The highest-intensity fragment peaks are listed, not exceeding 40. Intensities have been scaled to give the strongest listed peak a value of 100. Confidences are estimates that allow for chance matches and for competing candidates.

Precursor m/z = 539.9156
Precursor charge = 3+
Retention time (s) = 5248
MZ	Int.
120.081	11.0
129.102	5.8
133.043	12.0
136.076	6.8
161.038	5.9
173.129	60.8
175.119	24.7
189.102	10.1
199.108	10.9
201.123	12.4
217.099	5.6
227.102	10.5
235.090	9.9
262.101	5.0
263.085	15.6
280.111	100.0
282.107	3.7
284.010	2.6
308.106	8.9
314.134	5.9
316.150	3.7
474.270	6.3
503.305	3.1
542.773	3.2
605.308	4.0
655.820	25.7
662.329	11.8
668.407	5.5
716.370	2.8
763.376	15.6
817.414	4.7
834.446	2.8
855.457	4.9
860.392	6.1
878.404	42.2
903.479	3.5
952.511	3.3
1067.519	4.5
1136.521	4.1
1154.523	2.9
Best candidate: C[Carbamidomethyl]FPESYTTEATRR
Assignment confidence: 90%
Monoisotopic mass: 1616.7253 Da; Mass error: -0.2 ppm; Bonds covered: 5 of 12; Precursor neutral mass: 1616.725 Da; Order taken from the database: C1-F2, P3-E4, S5-Y6, T7-E9, A10-R12
Peaks accounted for:
y1: 175.12
y4: 503.31
y7: 834.45
y9++: 542.77
y11++: 655.82
b2: 308.11
y6-NH3: 716.37
y7-NH3: 817.41
y9-NH3: 1067.52
a1: 133.04
a2: 280.11
int PE-CO: 199.11
int PE: 227.10
int PES: 314.13
immonium F: 120.08
immonium Y: 136.08

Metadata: The analysed material came from Homo sapiens. Sample conditions: strain: HEK293T; material: cells; method: Q Exactive, data-dependent MS/MS. Digestion enzyme: trypsin. Ions fragmented via HCD.